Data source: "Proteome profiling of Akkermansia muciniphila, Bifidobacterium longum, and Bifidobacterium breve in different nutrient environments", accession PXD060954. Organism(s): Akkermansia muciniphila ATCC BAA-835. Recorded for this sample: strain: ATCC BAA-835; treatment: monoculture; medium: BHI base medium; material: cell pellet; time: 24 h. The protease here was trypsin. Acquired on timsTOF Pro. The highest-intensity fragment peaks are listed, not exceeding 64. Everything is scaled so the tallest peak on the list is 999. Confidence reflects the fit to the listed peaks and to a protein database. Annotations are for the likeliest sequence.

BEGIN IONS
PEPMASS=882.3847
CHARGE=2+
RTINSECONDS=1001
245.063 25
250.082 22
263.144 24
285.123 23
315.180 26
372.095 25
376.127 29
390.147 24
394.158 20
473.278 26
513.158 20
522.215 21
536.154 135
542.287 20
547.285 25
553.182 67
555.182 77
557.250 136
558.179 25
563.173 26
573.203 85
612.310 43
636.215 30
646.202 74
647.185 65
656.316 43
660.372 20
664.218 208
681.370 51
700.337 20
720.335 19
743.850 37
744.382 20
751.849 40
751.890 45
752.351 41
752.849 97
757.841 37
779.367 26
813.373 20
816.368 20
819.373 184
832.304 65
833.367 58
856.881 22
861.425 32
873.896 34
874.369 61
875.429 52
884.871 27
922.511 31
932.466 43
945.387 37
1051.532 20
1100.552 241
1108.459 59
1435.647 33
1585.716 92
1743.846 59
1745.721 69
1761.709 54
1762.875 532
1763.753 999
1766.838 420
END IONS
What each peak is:
250.082 → y2
557.250 → y5
656.316 → y6
819.373 → y7
932.466 → y8
1100.552 → y10
751.849 → y13^2+
376.127 → b3
536.154 → b4
664.218 → b5
832.304 → b7
945.387 → b8
1108.459 → b9
757.841 → b13^2+
1585.716 → b14
646.202 → b5-H2O
647.185 → b5-NH3
1763.753 → parent
681.370 → internal PALYVH
752.351 → y13^2+ isotope
Peptide: TC[+57.0215]NC[+57.0215]QPALYVHGLAC[+57.0215]
Reliability: 99%
PTMs: carbamidomethylation on C2, carbamidomethylation on C4 and carbamidomethylation on C15
Elemental formula: C73H114N22O23S3
Precursor error: -2.3 ppm
Matched intensity: 51%
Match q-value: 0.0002
Source protein: Malonyl CoA-acyl carrier protein transacylase (Amuc_1507, B2UL55)
Organism: Akkermansia muciniphila
Cleavage: one end was not made by the enzyme
Residues whose order the peaks leave open: T1-C2, P6-A7, H11-L13